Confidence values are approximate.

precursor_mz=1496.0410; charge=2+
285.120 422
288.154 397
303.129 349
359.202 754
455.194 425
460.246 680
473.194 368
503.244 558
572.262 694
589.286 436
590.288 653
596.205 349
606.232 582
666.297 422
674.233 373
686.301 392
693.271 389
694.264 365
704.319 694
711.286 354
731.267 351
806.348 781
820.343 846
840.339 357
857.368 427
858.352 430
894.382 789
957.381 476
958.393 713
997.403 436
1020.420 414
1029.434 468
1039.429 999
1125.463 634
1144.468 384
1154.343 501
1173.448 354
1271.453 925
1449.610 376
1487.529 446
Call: SISQSSTDSYSSAASYTDS[+79.9663]S[+79.9663]DDETSPR (20%); else SISQSSTDSYSSAASYT[+79.9663]DS[+79.9663]SDDETSPR (15%); else SISQSSTDSYSSAAS[+79.9663]YTDS[+79.9663]SDDETSPR (10%); else SISQSSTDSYSSAASYT[+79.9663]DSS[+79.9663]DDETSPR (5%)
Matched peaks (first sequence):
| m/z | ion |
|---|---|
| 285.12 | internal SQS-H2O |
| 288.15 | b_3 |
| 303.13 | internal SQS |
| 359.20 | y_3 |
| 460.25 | y_4 |
| 503.24 | b_5 |
| 572.26 | b_6-H2O |
| 589.29 | y_5 |
| 686.30 | y_6-H2O |
| 704.32 | y_6 |
| 806.35 | b_8 |
| 1039.43 | b_10-NH3 |
| 1125.46 | b_11-H2O |
| 1487.53 | precursor-NH3²⁺ |

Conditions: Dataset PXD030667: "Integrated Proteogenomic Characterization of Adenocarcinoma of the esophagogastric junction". Biological source: Homo sapiens. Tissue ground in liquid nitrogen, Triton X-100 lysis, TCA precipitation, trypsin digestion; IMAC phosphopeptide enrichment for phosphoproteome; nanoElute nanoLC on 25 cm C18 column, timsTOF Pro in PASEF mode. Proteins were cut into peptides with trypsin.